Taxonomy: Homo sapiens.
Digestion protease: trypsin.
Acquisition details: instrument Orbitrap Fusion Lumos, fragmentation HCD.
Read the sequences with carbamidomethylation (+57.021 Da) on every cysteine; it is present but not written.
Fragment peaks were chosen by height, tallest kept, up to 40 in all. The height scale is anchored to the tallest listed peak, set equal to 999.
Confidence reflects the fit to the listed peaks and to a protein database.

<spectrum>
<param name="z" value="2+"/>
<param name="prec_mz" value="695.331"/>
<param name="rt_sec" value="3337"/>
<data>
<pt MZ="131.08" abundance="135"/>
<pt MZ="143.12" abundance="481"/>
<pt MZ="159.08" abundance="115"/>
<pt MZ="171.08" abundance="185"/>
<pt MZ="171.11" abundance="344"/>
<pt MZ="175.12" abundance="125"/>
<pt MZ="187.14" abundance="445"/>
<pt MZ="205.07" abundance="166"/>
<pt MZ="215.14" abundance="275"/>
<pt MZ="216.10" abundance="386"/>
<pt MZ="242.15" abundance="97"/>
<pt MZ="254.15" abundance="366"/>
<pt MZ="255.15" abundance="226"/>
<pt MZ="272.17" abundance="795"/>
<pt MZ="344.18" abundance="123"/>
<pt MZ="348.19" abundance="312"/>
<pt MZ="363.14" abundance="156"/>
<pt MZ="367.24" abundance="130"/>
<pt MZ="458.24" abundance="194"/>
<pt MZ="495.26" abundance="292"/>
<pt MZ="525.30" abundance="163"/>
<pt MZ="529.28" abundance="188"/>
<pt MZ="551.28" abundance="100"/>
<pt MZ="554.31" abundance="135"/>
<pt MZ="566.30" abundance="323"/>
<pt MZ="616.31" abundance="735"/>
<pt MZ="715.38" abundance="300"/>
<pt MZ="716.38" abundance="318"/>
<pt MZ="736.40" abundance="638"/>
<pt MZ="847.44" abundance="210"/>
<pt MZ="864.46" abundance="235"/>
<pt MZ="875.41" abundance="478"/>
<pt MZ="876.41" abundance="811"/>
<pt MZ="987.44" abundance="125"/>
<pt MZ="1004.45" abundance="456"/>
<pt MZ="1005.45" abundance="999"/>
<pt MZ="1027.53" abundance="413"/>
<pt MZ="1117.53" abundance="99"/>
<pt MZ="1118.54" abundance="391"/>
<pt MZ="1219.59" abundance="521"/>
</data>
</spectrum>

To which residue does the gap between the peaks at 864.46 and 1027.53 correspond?
The residue matching the gap of 163.07 is tyrosine (Y), residue mass 163.06.

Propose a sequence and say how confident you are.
{"SAGM[Oxidation]YQGLAFGGSK": "99%"}

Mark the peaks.
ion	m/z
y4	348.19
y5	495.26
y6	566.30
y8	736.40
y9	864.46
y10	1027.53
b2	159.08
b3	216.10
b4	363.14
y9-NH3	847.44
a2	131.08
internal-GLA	242.15
Probable second peptide in the scan: AVTLECVSAGEPR (2+, m/z 694.85): b2 171.11, y1 175.12, y4 458.24, y5 529.28, y6 616.31, y7 715.38, y8 875.41, y9 1004.45, b11 1117.53